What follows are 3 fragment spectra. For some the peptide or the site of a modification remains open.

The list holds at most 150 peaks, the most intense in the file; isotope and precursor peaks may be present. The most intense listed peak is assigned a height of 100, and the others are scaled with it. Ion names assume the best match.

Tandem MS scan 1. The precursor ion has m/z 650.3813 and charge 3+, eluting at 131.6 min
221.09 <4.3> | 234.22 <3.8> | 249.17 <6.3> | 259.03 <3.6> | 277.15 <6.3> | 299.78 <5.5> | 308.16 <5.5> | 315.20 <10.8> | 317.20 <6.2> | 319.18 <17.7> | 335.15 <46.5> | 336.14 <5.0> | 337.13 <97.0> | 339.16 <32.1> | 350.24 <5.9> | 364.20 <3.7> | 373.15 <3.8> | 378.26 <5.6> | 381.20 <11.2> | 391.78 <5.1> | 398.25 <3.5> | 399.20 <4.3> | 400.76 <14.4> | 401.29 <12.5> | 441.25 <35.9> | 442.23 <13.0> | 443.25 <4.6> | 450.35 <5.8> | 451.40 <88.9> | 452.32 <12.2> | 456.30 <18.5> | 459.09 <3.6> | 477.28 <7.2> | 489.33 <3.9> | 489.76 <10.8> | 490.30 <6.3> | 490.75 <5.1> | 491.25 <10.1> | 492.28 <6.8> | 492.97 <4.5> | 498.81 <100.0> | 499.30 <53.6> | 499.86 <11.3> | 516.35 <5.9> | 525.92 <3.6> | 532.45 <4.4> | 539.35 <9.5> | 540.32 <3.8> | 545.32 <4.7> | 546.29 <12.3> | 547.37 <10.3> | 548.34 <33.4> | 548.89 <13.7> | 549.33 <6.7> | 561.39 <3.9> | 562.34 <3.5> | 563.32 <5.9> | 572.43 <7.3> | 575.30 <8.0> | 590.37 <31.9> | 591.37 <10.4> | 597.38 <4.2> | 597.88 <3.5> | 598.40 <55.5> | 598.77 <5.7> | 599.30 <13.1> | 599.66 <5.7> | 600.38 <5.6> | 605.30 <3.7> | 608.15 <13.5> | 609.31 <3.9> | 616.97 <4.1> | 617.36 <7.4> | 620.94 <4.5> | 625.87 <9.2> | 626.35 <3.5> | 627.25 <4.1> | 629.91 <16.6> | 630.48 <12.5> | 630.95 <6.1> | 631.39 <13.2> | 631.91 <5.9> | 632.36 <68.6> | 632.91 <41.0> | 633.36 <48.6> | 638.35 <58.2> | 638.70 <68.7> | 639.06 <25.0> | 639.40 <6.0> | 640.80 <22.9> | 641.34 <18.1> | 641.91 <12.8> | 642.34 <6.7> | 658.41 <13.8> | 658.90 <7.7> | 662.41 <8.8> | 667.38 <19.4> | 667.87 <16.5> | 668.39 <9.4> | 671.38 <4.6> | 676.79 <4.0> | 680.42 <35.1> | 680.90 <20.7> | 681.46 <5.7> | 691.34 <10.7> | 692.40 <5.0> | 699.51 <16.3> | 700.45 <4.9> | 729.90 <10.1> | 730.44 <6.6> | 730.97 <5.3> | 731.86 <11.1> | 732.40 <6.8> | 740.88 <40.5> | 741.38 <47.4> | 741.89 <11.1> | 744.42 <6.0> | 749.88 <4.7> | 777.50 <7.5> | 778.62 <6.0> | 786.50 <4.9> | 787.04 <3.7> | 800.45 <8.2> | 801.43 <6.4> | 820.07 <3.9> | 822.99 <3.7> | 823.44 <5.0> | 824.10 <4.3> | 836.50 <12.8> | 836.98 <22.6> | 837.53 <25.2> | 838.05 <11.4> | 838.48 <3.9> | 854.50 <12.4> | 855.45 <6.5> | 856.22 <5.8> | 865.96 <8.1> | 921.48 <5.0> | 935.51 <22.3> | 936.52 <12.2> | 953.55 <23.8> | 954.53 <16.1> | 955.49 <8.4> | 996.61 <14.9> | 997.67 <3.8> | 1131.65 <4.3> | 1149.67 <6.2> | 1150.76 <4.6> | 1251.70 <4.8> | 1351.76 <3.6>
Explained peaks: 451.40 y1+ +K(itraq8), 598.40 y2+ +F, 699.51 y3+ +T, 800.45 y4+ +T, 400.76 y4++, 996.61 y6+ +PV, 498.81 y6++, 548.34 y7++ +V, 629.91 y8++ +Y, 680.42 y9++ +T, 729.90 y10++ +V, 786.50 y11++ +L, 836.98 y12++ +T, 277.15 b2+ +LY, 378.26 b3+ +T, 491.25 b4+ +L, 590.37 b5+ +V, 691.34 b6+ +T, 854.50 b7+ +Y, 953.55 b8+ +V, 1149.67 b10+ +PV, 625.87 b11++ +T, 1351.76 b12+ +T, 935.51 b8-H2O+, 667.38 b12-H2O++, 740.88 b13-H2O++, 249.17 a2+, 452.32 y1+ M+1, 591.37 b5+ M+1, 692.40 b6+ M+1, 700.45 y3+ M+1, 855.45 b7+ M+1, 936.52 b8-H2O+ M+1, 954.53 b8+ M+1, 997.67 y6+ M+1, 1150.76 b10+ M+1
Suggested sequence: LYTLVTYVPVTTFK(itraq8) (high)
Molecular formula: C88[13C]7H149N18[15N]O24 | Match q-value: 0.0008 | From protein: Large ribosomal subunit protein eL31 (RPL31, P62899)

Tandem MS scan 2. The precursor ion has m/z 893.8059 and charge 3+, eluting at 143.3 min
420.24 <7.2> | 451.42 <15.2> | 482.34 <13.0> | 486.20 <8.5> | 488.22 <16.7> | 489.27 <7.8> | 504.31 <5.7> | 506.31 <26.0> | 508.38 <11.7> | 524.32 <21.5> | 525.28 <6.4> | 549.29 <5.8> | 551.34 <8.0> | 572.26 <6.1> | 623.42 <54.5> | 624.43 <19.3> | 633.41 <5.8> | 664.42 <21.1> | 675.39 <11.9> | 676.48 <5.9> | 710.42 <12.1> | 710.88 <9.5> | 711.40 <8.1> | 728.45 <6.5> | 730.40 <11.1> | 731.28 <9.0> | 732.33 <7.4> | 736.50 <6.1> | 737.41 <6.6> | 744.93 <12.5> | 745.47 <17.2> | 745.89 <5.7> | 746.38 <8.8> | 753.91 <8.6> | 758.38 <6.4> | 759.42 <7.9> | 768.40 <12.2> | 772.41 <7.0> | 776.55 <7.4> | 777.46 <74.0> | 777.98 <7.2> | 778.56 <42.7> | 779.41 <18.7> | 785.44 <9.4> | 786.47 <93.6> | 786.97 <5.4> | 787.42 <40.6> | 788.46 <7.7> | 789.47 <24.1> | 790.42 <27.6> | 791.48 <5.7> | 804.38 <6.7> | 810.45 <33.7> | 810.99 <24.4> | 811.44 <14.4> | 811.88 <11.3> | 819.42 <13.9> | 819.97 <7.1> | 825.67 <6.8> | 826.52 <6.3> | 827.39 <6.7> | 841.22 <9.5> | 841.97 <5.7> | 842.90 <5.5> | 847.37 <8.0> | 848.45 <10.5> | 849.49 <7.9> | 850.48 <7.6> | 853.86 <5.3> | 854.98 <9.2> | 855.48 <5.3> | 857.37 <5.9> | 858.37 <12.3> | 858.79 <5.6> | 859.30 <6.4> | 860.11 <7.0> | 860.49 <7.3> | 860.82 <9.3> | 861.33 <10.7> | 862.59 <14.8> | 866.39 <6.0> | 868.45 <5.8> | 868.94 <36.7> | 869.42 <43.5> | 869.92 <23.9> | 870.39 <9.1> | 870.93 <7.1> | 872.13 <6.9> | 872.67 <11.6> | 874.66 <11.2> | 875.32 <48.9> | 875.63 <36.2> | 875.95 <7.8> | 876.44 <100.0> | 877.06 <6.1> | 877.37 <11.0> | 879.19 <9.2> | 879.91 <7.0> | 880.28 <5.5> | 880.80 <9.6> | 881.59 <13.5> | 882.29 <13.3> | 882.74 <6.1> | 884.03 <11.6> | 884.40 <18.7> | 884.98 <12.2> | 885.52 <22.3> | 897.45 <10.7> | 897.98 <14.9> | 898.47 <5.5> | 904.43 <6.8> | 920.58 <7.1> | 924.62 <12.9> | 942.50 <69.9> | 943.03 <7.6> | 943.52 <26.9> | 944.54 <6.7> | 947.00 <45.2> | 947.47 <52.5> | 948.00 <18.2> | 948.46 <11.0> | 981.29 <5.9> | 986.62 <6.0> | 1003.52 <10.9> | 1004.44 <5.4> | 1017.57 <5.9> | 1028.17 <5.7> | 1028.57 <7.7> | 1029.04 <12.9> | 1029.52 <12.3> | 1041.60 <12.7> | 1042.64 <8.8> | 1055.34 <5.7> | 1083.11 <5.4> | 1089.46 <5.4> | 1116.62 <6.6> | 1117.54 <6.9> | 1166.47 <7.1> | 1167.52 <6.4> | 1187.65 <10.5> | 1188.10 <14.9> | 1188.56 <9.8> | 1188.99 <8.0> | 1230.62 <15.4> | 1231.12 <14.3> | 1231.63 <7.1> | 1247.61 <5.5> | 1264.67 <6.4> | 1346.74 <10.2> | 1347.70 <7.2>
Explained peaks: 451.42 y1+ +K(itraq8), 508.38 y2+ +G, 623.42 y3+ +N(deam), 786.47 y4+ +Y, 885.52 y5+ +V, 942.50 y6+ +G, 1041.60 y7+ +V, 420.24 b1+ +(itraq8)-D, 551.34 b2+ +M, 664.42 b3+ +I, 777.46 b4+ +I, 1116.62 b7+ +LPE, 1247.61 b8+ +M, 1346.74 b9+ +V, 819.42 b12++ +GSM(ox), 869.42 b13++ +V, 897.45 b14++ +G, 947.47 b15++ +V, 768.40 y4-H2O+, 759.42 b4-H2O+, 810.45 b12-H2O++, 862.59 a5+, 624.43 y3+ M+1, 1042.64 y7+ M+1, 1347.70 b9+ M+1
Suggested sequence: (itraq8)-DMIILPEMVGSM(ox)VGVYN(deam)GK(itraq8) via the M+1 peak (fairly high)
Molecular formula: C104[13C]14H196N26[15N]2O35S3 | From protein: Small ribosomal subunit protein uS19 (RPS15, P62841)

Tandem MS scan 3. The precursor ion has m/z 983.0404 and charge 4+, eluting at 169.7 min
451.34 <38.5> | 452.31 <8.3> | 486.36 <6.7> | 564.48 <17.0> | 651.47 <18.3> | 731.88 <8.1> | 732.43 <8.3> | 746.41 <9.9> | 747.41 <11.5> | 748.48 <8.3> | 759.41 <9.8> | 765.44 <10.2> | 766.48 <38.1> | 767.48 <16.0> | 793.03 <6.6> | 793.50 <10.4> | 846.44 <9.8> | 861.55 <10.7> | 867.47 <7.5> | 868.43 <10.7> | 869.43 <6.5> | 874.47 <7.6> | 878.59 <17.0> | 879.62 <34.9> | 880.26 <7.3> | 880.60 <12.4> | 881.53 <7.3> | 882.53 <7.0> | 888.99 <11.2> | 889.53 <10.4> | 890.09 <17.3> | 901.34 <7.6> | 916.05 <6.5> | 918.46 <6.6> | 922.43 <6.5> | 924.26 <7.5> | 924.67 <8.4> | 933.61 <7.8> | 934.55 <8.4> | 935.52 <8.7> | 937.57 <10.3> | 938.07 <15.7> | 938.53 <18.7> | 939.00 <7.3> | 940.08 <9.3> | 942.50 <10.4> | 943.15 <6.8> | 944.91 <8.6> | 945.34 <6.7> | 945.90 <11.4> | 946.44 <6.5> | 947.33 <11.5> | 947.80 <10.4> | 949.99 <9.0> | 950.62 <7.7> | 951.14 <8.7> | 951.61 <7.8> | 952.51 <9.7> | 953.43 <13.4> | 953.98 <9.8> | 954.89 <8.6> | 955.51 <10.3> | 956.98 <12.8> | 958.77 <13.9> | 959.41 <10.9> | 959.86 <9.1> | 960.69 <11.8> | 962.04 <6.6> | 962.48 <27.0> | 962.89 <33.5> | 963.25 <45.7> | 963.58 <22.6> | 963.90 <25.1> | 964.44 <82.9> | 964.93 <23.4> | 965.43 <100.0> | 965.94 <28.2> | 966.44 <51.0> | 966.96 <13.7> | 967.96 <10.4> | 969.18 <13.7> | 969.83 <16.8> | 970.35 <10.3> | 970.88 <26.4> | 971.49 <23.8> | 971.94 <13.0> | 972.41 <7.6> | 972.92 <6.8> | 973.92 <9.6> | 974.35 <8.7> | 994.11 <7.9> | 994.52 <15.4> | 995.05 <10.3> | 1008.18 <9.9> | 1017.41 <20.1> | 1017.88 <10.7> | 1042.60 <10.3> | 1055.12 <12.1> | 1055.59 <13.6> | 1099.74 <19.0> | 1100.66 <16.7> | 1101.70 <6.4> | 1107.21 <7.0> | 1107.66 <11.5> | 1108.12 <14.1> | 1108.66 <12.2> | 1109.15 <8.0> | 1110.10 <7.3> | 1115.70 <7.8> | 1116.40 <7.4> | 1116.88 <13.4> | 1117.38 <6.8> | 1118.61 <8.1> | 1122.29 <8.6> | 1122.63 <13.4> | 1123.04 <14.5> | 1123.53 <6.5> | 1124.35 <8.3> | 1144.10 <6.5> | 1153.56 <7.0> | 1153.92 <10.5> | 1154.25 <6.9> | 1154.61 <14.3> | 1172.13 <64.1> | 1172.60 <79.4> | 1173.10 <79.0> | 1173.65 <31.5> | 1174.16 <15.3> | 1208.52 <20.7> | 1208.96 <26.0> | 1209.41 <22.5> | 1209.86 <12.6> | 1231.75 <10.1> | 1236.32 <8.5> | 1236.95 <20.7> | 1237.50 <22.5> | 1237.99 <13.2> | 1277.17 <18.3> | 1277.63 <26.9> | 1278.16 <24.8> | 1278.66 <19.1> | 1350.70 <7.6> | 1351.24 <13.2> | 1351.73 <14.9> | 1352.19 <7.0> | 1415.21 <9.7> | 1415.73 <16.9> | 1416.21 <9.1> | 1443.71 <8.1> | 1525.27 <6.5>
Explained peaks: 451.34 y1+ +K(itraq8), 564.48 y2+ +L, 651.47 y3+ +S, 766.48 y4+ +D, 879.62 y5+ +I, 1042.60 y6+ +Y, 1099.74 y7+ +G, 793.03 y11++, 1154.25 y17++, 846.44 b4+, 994.52 b14++, 1108.12 b16++ +NL, 1172.60 b17++ +E, 1277.63 b19++ +PI, 1351.24 b20++ +F, 1415.21 b21++ +Q, 1443.71 b22++ +G, 1525.27 b23++ +Y, 452.31 y1+ M+1, 767.48 y4+ M+1, 1100.66 y7+ M+1
Suggested sequence: (itraq8)-WELLQQM(ox)N(deam)VGTRPINLEPIFQGYIDSLK(itraq8) via the M+1 peak (low) or (itraq8)-WELLQQM(ox)NVGTRPINLEPIFQGYIDSLK(itraq8) via the M+2 peak (very low) or (itraq8)-WELLQQM(ox)NVGTRPIN(deam)LEPIFQGYIDSLK(itraq8) via the M+1 peak (very low) or (itraq8)-WELLQQ(deam)M(ox)NVGTRPINLEPIFQGYIDSLK(itraq8) via the M+1 peak (very low)
Either deamidation, or the instrument picked a heavier isotope.
From protein: Keratin, type II cytoskeletal 2 epidermal (KRT2, P35908)

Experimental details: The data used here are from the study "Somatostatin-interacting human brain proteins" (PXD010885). Taxonomy: Homo sapiens. Affinity capture interactome study identifying human brain proteins that bind somatostatin. Biotinylated SST28, SST14 and a truncated control peptide (SST14Δ7–10) were used as baits on streptavidin beads with frontal lobe extracts from three non-dementia brains; eluates were iTRAQ 8-plex labelled and pooled for relative quantitation. Conditions of this sample: material: brain frontal lobe extract; clinical group: non-dementia postmortem; extract: streptavidin affinity capture eluate with biotinylated somatostatin peptide baits; mixed baits: SST28, SST14, SST14Δ7–10 control. The protease used was trypsin. The mass spectrometer used was Orbitrap Fusion ETD, with CID as the fragmentation method. Fragment masses are of low resolution, good to about 0.5 m/z.